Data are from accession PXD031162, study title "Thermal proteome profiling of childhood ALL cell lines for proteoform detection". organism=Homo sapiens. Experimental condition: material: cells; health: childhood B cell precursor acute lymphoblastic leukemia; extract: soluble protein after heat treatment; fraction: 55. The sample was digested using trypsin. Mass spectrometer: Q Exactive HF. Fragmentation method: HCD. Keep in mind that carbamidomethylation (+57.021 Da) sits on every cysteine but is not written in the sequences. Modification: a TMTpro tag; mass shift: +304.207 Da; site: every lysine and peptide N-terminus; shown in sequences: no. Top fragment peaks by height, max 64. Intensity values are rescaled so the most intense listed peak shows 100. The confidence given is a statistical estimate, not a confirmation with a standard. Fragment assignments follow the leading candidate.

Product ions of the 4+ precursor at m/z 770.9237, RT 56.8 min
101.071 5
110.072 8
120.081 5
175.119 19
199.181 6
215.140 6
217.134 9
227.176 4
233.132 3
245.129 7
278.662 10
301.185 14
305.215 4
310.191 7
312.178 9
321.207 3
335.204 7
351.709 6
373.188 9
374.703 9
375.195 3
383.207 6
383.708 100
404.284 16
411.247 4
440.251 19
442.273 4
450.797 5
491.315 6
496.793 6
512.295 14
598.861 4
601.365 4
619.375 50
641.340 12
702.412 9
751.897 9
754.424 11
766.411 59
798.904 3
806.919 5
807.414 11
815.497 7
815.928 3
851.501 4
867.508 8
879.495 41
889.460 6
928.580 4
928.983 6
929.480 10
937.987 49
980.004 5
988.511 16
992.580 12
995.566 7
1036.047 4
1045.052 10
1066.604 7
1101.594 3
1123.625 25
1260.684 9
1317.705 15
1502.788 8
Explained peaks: 175.119: y1 +R | 312.178: y2 +H | 411.247: y3 +V | 512.295: y4 +T | 641.340: y5 +E | 754.424: y6 +L | 867.508: y7 +L | 995.566: y8 +Q | 1066.604: y9 +A | 1123.625: y10 +G | 1260.684: y11 +H | 1317.705: y12 +G | 1502.788: y14 +GQ | 751.897: y14 2+ | 815.928: y15 2+ +Q | 889.460: y16 2+ +F | 937.987: y17 2+ +P | 988.511: y18 2+ +T | 1045.052: y19 2+ +L | 1101.594: y20 2+ +I | 404.284: b1 +V | 491.315: b2 +S | 619.375: b3 +Q | 766.411: b4 +M[+15.9949] | 879.495: b5 +L | 992.580: b6 +I | 806.919: y15-H2O 2+ | 807.414: y15-NH3 2+ | 928.983: y17-H2O 2+ | 929.480: y17-NH3 2+ | 980.004: y18-NH3 2+ | 1036.047: y19-H2O 2+ | 601.365: b3-H2O | 702.412: b4-CH4SO | 815.497: b5-CH4SO | 928.580: b6-CH4SO | 851.501: a5 | 199.181: internal-LI-CO | 215.140: internal-LT | 217.134: internal-PF-CO | 227.176: internal-LI | 245.129: internal-PF | 373.188: internal-PFQ | 101.071: Imm-Q | 110.072: Imm-H | 120.081: Imm-F | 305.215: intact tag
Candidate peptides:
1) VSQM[+15.9949]LILTPFQGQGHGAQLLETVHR | 99%
Formula: C130[13C]7H223N37[15N]2O39S | Calculated mass: 3079.6562 Da | Error: +3.1 ppm | Explained intensity: 73% | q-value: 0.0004 | Protein match: Histone acetyltransferase type B catalytic subunit (HAT1, O14929) | Stretches of unproven order: G12-Q13